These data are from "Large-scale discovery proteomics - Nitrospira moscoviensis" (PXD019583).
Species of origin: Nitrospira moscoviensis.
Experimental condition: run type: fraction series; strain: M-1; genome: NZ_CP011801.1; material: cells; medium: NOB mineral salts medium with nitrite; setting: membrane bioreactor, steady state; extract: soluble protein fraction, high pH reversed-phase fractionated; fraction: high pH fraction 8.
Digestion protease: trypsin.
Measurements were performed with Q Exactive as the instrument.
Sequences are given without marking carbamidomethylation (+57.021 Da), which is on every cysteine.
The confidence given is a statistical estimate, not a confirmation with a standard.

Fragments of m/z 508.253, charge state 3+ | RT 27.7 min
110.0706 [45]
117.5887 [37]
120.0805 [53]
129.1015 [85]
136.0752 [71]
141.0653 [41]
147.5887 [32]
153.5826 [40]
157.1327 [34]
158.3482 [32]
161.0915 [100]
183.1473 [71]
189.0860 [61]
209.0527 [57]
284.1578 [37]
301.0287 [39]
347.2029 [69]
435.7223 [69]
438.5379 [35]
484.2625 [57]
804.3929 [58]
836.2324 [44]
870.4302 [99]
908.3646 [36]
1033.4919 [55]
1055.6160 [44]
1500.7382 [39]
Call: TSTSLYGTEVHATR
Est. probability: 90%
Chemical formula: C64H103N19O24 | Monoisotopic mass: 1521.7423 Da | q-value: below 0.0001 | Protein match: CRISPR-associated protein Cas7/Cst2/DevR (devR, A0A0K2GBH8) | Precursor neutral mass: 1521.737 Da | Order taken from the database: T1-S2, T3-L5, G7-V10, A12-R14
Peak identities:
110.0706 [45] [imm(H)]
117.5887 [37] [unknown]
120.0805 [53] [unknown]
129.1015 [85] [unknown]
136.0752 [71] [imm(Y)]
141.0653 [41] [unknown]
147.5887 [32] [unknown]
153.5826 [40] [unknown]
157.1327 [34] [unknown]
158.3482 [32] [unknown]
161.0915 [100] [a2]
183.1473 [71] [unknown]
189.0860 [61] [b2]
209.0527 [57] [unknown]
284.1578 [37] [unknown]
301.0287 [39] [unknown]
347.2029 [69] [y3]
435.7223 [69] [y8(2+)]
438.5379 [35] [unknown]
484.2625 [57] [y4]
804.3929 [58] [unknown]
836.2324 [44] [unknown]
870.4302 [99] [y8]
908.3646 [36] [unknown]
1033.4919 [55] [y9]
1055.6160 [44] [unknown]
1500.7382 [39] [unknown]